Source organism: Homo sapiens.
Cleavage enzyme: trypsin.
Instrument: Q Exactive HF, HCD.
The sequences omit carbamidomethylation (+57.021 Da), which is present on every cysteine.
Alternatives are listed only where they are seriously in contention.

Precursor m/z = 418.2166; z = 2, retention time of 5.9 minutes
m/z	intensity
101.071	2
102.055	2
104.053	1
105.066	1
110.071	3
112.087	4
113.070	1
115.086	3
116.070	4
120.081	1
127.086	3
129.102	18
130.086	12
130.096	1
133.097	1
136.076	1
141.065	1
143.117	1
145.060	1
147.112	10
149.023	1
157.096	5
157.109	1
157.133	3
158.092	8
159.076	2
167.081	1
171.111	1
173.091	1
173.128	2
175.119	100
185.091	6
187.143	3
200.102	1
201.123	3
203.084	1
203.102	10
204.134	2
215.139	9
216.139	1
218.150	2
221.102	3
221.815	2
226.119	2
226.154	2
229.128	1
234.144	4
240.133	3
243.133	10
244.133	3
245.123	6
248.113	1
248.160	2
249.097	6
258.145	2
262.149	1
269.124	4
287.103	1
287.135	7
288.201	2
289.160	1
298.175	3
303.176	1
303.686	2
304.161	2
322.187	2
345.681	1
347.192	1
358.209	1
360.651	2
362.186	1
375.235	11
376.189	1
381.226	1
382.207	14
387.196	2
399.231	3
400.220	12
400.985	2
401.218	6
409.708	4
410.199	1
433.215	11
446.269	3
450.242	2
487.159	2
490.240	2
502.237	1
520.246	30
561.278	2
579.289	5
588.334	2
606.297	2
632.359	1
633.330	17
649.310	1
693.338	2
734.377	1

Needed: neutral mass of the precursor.
834.419 Da, i.e. (m/z − 1.00728) × 2.

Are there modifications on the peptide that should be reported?
No, none.

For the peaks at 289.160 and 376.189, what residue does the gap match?
The gap equals 87.029 and corresponds to serine (S), which has a residue mass of 87.032.

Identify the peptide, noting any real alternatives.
{"TTAVSSNR": "95%"}

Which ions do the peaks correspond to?
112.09 -> immonium R-NH3, 157.11 -> y(1)-H2O+, 158.09 -> y(1)-NH3+, 175.12 -> y(1)+, 185.09 -> b(2)-H2O+, 203.10 -> b(2)+, 240.13 -> internal AVS-H2O, 258.15 -> internal AVS, 289.16 -> y(2)+, 376.19 -> y(3)+, 633.33 -> y(6)+, 734.38 -> y(7)+